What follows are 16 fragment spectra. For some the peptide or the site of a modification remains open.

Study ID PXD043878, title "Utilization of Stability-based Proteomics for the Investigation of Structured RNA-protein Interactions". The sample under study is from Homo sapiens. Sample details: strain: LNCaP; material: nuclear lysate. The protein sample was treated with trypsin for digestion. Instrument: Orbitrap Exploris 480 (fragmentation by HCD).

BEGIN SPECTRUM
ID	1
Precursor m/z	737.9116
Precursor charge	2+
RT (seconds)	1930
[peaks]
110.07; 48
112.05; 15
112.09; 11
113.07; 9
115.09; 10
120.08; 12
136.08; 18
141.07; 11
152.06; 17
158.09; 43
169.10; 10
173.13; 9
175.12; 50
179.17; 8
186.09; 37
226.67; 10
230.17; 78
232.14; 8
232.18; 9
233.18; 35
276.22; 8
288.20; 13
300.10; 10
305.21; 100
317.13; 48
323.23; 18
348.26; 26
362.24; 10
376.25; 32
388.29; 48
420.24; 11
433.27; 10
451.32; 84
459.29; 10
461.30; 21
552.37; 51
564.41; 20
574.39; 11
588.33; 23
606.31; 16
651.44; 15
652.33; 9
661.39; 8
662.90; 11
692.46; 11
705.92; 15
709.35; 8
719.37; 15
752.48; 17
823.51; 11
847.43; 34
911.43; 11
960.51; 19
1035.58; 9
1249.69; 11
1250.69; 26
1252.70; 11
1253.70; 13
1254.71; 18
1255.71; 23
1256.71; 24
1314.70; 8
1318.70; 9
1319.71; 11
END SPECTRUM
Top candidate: [TMTpro]-AM[Oxidation]EMQIK[TMTpro]
Confidence in the match: 90%
Order not shown by the fragments: M2-E3
Peak assignments:
- 305.21: whole tag
- 348.26: a1
- 376.25: b1
- 451.32: y1
- 459.29: b2-CH4SO
- 564.41: y2
- 588.33: b3-CH4SO
- 652.33: b3
- 692.46: y3
- 705.92: p-CH4SO++
- 719.37: b4-CH4SO
- 847.43: b5-CH4SO
- 911.43: b5
- 960.51: b6-CH4SO
- 1035.58: y6-CH4SO

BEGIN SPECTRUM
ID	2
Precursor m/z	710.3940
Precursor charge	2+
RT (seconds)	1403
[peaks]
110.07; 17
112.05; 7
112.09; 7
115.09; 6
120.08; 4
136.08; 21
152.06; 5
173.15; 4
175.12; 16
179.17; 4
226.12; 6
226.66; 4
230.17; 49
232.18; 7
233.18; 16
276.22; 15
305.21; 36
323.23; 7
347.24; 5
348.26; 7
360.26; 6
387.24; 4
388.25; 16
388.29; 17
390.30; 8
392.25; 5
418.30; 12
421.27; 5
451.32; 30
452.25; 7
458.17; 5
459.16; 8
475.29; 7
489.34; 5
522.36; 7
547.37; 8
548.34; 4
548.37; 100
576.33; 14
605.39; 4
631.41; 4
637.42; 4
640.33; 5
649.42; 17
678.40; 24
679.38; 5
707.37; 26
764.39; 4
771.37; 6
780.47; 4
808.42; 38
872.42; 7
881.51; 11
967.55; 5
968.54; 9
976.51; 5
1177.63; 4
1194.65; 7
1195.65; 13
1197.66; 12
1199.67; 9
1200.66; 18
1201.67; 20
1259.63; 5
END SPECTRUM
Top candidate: [TMTpro]-M[Oxidation]STMTPK[TMTpro]
Confidence in the match: 99%
Order not shown by the fragments: none
Peak assignments:
- 305.21: whole tag
- 451.32: y1
- 452.25: b1
- 475.29: b2-CH4SO
- 548.37: y2
- 576.33: b3-CH4SO
- 631.41: y3-H2O
- 640.33: b3
- 649.42: y3
- 678.40: p-CH4SO++
- 707.37: b4-CH4SO
- 771.37: b4
- 780.47: y4
- 808.42: b5-CH4SO
- 872.42: b5
- 881.51: y5
- 968.54: y6

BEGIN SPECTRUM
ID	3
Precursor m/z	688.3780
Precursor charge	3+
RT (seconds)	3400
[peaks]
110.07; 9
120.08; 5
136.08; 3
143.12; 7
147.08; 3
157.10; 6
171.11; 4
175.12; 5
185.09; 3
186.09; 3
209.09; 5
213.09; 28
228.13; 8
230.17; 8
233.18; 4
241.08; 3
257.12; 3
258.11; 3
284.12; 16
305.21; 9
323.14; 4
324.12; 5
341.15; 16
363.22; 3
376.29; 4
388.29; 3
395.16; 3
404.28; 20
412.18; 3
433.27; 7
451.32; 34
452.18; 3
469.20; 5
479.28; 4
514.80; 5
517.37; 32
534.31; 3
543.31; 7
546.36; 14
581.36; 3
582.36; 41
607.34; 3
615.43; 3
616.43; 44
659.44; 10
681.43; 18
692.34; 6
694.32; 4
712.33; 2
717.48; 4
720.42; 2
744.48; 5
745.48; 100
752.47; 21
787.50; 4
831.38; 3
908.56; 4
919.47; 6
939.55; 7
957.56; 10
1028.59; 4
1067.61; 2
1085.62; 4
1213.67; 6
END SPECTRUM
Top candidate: [TMTpro]-QLLQEEVGAVGVETMR
Confidence in the match: 90%
Order not shown by the fragments: E5-V7, G8-V10, G11-M15
Peak assignments:
- 175.12: y1
- 305.21: whole tag
- 433.27: b1
- 546.36: b2
- 659.44: b3
- 692.34: y6
- 787.50: b4
- 919.47: y9

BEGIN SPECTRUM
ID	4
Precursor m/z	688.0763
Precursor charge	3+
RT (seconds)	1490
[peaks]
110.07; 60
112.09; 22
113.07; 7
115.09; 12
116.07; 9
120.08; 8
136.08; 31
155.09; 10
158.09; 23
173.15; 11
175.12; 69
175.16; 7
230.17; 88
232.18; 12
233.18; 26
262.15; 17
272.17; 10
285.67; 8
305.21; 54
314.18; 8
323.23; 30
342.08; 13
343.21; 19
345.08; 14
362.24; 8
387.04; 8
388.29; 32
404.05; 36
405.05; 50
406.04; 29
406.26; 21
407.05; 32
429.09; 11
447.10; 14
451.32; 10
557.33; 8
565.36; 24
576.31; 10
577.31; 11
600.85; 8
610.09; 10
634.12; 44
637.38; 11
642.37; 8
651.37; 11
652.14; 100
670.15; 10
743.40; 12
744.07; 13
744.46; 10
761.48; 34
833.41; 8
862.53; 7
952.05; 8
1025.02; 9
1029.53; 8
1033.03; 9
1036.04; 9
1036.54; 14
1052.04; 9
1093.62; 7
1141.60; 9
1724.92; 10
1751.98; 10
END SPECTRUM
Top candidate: [TMTpro]-TMK[TMTpro]GSSTPVK[TMTpro]N
Confidence in the match: 90%
Order not shown by the fragments: M2-K3, G4-S5, P8-V9, K10-N11
Peak assignments:
- 305.21: whole tag
- 406.26: b1
- 557.33: b5++
- 565.36: y2
- 600.85: b6++
- 642.37: b7-H2O++
- 651.37: b7++
- 744.46: y4-NH3
- 761.48: y4
- 862.53: y5
- 1093.62: y8

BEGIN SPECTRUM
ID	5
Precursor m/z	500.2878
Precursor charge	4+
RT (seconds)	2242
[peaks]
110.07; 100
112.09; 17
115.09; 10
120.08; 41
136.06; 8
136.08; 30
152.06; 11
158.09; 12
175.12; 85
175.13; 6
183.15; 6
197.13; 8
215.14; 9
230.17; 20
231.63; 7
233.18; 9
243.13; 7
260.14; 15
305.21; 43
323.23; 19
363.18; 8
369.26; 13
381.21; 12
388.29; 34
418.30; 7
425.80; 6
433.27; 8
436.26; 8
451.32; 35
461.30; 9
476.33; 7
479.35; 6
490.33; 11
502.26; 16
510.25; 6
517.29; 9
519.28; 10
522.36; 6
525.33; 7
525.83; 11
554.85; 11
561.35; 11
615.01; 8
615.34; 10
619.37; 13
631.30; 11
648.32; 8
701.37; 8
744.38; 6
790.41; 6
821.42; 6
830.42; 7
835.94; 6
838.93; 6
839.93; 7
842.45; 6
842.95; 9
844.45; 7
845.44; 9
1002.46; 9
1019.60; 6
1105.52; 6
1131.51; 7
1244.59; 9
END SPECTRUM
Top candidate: [TMTpro]-K[TMTpro]LEEELEGMRR
Confidence in the match: 99%
Order not shown by the fragments: M9-R10
Peak assignments:
- 112.09: Imm-R-NH3
- 158.09: y1-NH3
- 175.12: y1
- 231.63: y3++
- 260.14: y4++
- 305.21: whole tag
- 369.26: b1++
- 381.21: y6++
- 425.80: b2++
- 490.33: b3++
- 502.26: y4-NH3
- 510.25: y8++
- 519.28: y4
- 554.85: b4++
- 619.37: b5++
- 631.30: y5-NH3
- 648.32: y5
- 744.38: y6-NH3
- 1002.46: y8-NH3
- 1131.51: y9-NH3
- 1244.59: y10-NH3

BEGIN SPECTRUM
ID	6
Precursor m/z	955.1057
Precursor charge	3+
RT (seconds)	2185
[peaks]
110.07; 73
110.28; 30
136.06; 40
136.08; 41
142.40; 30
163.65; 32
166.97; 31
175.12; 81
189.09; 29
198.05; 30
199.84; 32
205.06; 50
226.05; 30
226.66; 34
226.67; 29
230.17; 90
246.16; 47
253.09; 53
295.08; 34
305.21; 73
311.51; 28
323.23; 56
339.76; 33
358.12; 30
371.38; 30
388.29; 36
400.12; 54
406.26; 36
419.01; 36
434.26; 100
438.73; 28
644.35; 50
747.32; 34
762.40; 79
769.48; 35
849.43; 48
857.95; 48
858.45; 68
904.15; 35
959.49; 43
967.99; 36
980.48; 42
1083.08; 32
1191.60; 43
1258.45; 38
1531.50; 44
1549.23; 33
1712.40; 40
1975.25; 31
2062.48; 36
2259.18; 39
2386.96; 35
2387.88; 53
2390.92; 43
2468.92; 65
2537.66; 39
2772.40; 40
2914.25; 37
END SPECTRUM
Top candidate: [TMTpro]-EVNDSMK[TMTpro]NSTYGVNSNDM[Oxidation]M[Oxidation]S
Confidence in the match: 90%
Order not shown by the fragments: V2-D4, K7-T10, Y11-G12, V13-D17, M19-S20
Peak assignments:
- 136.08: Imm-Y
- 189.09: y2-CH4SO
- 253.09: y2
- 305.21: whole tag
- 400.12: y3
- 406.26: a1
- 434.26: b1
- 762.40: b4
- 849.43: b5
- 857.95: b10++
- 858.45: b10++ M+1
- 959.49: b12-NH3++
- 967.99: b12++
- 980.48: b6

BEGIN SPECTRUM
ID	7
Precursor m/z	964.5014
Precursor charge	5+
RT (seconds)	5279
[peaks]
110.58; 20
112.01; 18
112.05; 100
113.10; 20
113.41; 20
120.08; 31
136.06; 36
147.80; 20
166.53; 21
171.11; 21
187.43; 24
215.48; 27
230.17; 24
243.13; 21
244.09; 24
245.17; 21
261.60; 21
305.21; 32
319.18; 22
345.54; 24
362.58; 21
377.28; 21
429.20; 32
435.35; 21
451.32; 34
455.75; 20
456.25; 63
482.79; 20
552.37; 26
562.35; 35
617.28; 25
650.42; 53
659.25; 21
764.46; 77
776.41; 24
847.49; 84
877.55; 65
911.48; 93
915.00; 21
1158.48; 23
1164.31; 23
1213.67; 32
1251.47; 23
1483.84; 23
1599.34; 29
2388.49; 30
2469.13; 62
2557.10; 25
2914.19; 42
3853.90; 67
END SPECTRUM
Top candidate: [TMTpro]-VFVGGLSPDTSEEQIK[TMTpro]EYFGAFGEIENIELPM[Oxidation]DTK[TMTpro]
Confidence in the match: 60%
Not ruled out: other - 40%
Peak assignments:
- 120.08: Imm-F
- 305.21: whole tag
- 429.20: internal-GEIE
- 451.32: y1
- 456.25: y5++
- 552.37: y2
- 650.42: b3
- 659.25: internal-PDTSEE
- 764.46: b5
- 847.49: y5-CH4SO
- 877.55: b6
- 911.48: y5

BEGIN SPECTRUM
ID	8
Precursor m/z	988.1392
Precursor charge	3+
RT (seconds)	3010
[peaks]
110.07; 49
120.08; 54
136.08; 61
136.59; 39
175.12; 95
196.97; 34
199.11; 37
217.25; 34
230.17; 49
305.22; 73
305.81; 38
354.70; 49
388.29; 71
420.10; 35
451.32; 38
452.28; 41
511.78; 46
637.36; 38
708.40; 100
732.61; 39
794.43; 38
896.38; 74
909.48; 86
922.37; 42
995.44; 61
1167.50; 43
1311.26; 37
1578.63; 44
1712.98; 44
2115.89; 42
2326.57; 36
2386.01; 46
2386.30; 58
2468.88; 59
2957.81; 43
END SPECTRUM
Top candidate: [TMTpro]-FQGASNLTLSETQNGDVSEETMGSR
Confidence in the match: 90%
Order not shown by the fragments: Q2-G3, S5-N6, L7-N14, G15-D16, S18-S24
Peak assignments:
- 120.08: Imm-F
- 175.12: y1
- 305.22: whole tag
- 452.28: b1
- 637.36: b3
- 708.40: b4
- 896.38: y8
- 909.48: b6
- 995.44: y9
- 1167.50: y11

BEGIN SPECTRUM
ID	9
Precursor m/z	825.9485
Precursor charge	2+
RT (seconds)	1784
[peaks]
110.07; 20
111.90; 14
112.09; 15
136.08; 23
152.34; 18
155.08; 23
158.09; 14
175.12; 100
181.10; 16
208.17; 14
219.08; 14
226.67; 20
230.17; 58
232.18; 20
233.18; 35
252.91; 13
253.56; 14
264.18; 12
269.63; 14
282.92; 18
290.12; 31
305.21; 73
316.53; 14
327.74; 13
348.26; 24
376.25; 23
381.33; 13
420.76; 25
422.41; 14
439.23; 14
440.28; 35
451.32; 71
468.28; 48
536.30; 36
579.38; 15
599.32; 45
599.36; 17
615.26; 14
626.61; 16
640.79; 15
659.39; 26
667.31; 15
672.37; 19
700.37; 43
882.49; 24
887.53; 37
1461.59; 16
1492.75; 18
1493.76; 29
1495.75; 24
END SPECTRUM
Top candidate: [TMTpro]-YMTPM[Oxidation]QQK[TMTpro]
Confidence in the match: 98%
Order not shown by the fragments: P4-Q6
Peak assignments:
- 136.08: Imm-Y
- 305.21: whole tag
- 440.28: a1
- 451.32: y1
- 468.28: b1
- 579.38: y2
- 599.32: b2
- 672.37: a3
- 700.37: b3
- 887.53: y5-CH4SO

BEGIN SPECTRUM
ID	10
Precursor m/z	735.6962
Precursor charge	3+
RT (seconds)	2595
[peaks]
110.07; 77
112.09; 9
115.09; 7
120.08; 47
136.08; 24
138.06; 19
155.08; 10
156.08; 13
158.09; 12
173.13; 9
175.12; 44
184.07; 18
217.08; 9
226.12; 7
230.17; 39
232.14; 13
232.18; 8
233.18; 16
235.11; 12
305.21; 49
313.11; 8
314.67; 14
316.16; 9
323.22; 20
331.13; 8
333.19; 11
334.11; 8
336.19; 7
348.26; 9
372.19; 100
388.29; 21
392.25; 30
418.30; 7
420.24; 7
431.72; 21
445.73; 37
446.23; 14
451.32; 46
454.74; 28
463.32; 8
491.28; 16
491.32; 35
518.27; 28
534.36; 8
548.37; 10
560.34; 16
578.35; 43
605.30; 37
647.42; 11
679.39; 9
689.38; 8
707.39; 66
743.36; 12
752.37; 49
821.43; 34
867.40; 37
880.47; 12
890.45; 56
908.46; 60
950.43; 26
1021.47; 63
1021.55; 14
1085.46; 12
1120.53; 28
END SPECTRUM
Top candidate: [TMTpro]-SVSENSLVAM[Oxidation]DFSGQTGR
Confidence in the match: 99%
Order not shown by the fragments: A9-M10, G14-Q15
Peak assignments:
- 112.09: Imm-R-NH3
- 120.08: Imm-F
- 158.09: y1-NH3
- 175.12: y1
- 217.08: internal-SE
- 232.14: y2
- 235.11: internal-FS
- 305.21: whole tag
- 313.11: internal-SEN-H2O
- 316.16: y3-NH3
- 331.13: internal-SEN
- 333.19: y3
- 334.11: internal-AM[Oxidation]D
- 392.25: b1
- 463.32: a2
- 491.32: b2
- 518.27: y5
- 560.34: b3-H2O
- 578.35: b3
- 605.30: y6
- 679.39: a4
- 689.38: b4-H2O
- 707.39: b4
- 752.37: y7
- 821.43: b5
- 867.40: y8
- 880.47: a6
- 890.45: b6-H2O
- 908.46: b6
- 950.43: y9-CH4SO
- 1021.47: y10-CH4SO
- 1021.55: b7
- 1085.46: y10
- 1120.53: y11-CH4SO

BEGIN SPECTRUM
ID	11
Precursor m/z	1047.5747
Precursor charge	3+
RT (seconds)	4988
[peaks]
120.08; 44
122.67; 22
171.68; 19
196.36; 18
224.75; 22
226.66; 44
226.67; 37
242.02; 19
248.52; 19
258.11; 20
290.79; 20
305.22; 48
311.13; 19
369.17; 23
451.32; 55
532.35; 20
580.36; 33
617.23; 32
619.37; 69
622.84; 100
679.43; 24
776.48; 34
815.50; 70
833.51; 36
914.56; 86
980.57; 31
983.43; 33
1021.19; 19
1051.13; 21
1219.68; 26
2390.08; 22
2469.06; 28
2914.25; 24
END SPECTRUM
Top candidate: [TMTpro]-NLSPVVSNELLEQAFSQFGPVEK[TMTpro]
Confidence in the match: 90%
Order not shown by the fragments: N1-L2, P4-V5, S7-Q17
Peak assignments:
- 120.08: Imm-F
- 258.11: internal-EQ
- 305.22: whole tag
- 451.32: y1
- 532.35: b2
- 580.36: y2
- 619.37: b3
- 679.43: y3
- 776.48: y4
- 815.50: b5
- 833.51: y5
- 914.56: b6
- 980.57: y6

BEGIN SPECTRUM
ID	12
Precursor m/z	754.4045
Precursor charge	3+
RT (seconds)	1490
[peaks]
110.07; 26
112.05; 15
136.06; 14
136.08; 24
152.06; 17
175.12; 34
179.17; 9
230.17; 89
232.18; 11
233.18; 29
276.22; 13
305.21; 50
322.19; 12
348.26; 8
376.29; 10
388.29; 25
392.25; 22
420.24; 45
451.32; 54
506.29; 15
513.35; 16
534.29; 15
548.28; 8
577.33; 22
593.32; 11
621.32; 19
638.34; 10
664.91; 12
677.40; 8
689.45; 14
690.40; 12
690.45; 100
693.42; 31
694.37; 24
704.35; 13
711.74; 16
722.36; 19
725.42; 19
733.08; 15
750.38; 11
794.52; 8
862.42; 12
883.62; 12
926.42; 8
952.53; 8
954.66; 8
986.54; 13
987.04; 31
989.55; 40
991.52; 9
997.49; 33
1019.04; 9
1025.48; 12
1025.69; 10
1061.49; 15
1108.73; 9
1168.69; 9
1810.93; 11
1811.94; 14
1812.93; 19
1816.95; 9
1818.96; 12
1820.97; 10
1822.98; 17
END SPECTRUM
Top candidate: [TMTpro]-DNSTM[Oxidation]GYM[Oxidation]AAK[TMTpro]K[TMTpro]
Confidence in the match: 99%
Order not shown by the fragments: M5-G6, Y7-M8
Peak assignments:
- 136.08: Imm-Y
- 305.21: whole tag
- 392.25: a1
- 420.24: b1
- 451.32: y1
- 506.29: a2
- 513.35: y4++
- 534.29: b2
- 593.32: a3
- 621.32: b3
- 694.37: a4
- 704.35: b4-H2O
- 722.36: b4
- 733.08: p-CH4SO+++
- 862.42: b6-CH4SO
- 883.62: y2
- 926.42: b6
- 954.66: y3
- 1025.48: b7-CH4SO
- 1025.69: y4
- 1108.73: y5-CH4SO

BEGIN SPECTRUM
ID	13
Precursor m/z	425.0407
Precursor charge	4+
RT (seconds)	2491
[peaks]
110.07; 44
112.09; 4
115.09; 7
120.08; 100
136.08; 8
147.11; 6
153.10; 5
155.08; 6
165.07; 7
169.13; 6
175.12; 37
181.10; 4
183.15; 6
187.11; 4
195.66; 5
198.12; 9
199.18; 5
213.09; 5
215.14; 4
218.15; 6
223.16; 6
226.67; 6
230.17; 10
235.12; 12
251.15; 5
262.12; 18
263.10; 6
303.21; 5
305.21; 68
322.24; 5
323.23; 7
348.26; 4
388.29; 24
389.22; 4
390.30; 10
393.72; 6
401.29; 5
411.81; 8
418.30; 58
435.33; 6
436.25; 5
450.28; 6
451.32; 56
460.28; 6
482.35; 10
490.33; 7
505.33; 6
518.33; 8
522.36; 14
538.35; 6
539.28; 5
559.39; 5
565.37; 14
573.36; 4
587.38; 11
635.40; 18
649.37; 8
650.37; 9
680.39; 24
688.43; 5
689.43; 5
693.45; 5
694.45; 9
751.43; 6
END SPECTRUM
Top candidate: [TMTpro]-LK[TMTpro]IVPHLLR
Confidence in the match: 99%
Order not shown by the fragments: K2-I3
Peak assignments:
- 110.07: Imm-H
- 112.09: Imm-R-NH3
- 175.12: y1
- 305.21: whole tag
- 390.30: a1
- 401.29: y3
- 418.30: b1
- 482.35: b3++
- 538.35: y4
- 635.40: y5

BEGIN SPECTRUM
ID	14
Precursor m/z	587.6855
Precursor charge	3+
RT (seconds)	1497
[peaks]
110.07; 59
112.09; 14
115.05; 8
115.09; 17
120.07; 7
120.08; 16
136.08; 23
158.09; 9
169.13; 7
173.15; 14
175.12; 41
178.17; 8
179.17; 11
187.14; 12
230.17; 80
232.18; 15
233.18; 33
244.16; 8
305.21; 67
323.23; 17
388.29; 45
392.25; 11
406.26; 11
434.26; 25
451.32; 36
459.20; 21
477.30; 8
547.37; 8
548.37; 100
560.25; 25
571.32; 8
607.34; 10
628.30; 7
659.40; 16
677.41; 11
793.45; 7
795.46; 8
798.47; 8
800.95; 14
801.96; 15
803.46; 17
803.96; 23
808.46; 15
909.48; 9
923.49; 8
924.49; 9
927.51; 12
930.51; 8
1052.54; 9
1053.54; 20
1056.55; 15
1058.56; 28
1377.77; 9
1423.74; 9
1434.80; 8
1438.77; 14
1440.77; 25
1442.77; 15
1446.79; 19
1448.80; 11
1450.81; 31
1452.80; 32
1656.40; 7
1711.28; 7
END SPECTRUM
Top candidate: [TMTpro]-ESK[TMTpro]MEPK[TMTpro]
Confidence in the match: 99%
Order not shown by the fragments: S2-K3
Peak assignments:
- 305.21: whole tag
- 406.26: a1
- 434.26: b1
- 451.32: y1
- 477.30: b3++
- 548.37: y2
- 607.34: b5++
- 659.40: y3-H2O
- 677.41: y3
- 808.46: y4

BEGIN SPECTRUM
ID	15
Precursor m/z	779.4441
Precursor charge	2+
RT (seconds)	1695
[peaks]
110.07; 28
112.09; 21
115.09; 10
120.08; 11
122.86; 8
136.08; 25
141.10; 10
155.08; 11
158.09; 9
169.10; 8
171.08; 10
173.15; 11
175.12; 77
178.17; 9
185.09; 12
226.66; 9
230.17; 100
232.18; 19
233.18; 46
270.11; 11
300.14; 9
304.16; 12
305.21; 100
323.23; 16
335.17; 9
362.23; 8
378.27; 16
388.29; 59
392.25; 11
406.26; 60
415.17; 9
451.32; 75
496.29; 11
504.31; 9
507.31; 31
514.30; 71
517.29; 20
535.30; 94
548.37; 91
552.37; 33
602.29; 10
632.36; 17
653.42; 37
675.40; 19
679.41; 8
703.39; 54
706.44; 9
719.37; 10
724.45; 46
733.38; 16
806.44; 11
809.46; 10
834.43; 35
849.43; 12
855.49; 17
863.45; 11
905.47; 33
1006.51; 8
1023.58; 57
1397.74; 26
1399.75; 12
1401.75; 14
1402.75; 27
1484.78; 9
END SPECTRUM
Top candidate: [TMTpro]-TEPAMATTK[TMTpro]
Confidence in the match: 99%
Order not shown by the fragments: none
Peak assignments:
- 300.14: internal-PAM
- 305.21: whole tag
- 378.27: a1
- 406.26: b1
- 451.32: y1
- 507.31: a2
- 517.29: b2-H2O
- 535.30: b2
- 552.37: y2
- 632.36: b3
- 653.42: y3
- 675.40: a4
- 703.39: b4
- 706.44: y4-H2O
- 724.45: y4
- 806.44: a5
- 834.43: b5
- 855.49: y5
- 905.47: b6
- 1006.51: b7
- 1023.58: y7

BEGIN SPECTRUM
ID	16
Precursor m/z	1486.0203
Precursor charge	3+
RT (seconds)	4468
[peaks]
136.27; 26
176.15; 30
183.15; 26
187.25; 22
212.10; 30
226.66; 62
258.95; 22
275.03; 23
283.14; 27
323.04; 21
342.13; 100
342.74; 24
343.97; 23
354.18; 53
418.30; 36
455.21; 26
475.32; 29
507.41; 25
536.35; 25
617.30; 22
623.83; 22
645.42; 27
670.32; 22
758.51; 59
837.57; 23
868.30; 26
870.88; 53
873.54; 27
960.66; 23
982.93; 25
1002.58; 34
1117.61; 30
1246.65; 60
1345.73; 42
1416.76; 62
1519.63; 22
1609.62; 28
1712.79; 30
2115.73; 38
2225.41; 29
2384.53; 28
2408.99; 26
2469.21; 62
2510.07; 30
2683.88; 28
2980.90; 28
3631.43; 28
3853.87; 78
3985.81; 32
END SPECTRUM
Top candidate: [TMTpro]-LGLGIDEDEVAAEEPNAAVPDEIPPLEGDEDASRM[Oxidation]EEVD
Confidence in the match: 90%
Order not shown by the fragments: L3-G4, A12-D39
Peak assignments:
- 283.14: internal-PNA
- 342.13: internal-PDE
- 354.18: internal-PNAA
- 418.30: b1
- 455.21: internal-PDEI
- 475.32: b2
- 645.42: b4
- 758.51: b5
- 873.54: b6
- 1002.58: b7
- 1117.61: b8
- 1246.65: b9
- 1345.73: b10
- 1416.76: b11